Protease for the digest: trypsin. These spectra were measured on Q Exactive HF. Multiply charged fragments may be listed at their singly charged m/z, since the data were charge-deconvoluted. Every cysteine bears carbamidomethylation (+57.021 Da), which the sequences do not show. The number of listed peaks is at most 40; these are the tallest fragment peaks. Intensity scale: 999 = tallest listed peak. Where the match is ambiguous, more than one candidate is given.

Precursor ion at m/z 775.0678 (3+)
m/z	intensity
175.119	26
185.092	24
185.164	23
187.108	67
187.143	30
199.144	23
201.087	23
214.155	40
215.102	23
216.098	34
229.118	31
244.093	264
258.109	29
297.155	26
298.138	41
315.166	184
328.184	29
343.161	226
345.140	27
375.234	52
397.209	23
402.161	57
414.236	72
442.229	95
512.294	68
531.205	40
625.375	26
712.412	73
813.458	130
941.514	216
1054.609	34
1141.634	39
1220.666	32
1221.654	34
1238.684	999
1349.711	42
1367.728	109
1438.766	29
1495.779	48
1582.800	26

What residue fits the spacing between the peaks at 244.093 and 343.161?
The residue matching the gap of 99.068 is valine (V), residue mass 99.068.

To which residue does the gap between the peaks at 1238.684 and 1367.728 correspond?
For a gap of 129.044, the match is glutamate (E), with residue mass 129.043.

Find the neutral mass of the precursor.
2322.182 Da = 3 × (m/z − 1.00728).

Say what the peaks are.
175.119: y1
375.234: y3
512.294: y4
625.375: y5
712.412: y6
813.458: y7
941.514: y8
1054.609: y9
1141.634: y10
1238.684: y11
1367.728: y12
1438.766: y13
1495.779: y14
244.093: b3
343.161: b4
442.229: b5
1220.666: y11-H2O
1221.654: y11-NH3
1349.711: y12-H2O
216.098: a3
315.166: a4
414.236: a5
185.092: int(PS)
187.108: int(DV-CO)
199.144: int(VV)
201.087: int(AE)
215.102: int(DV)
229.118: int(ID)
258.109: int(GAE)
298.138: int(AEP)
328.184: int(VID)
345.140: int(SGAE)

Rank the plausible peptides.
1. GADVVIDASGAEPSIQTSLHTVR, 99%

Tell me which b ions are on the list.
b3, b4 and b5.

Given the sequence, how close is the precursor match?
The error is 0.0 ppm relative to the theoretical m/z of 775.0678.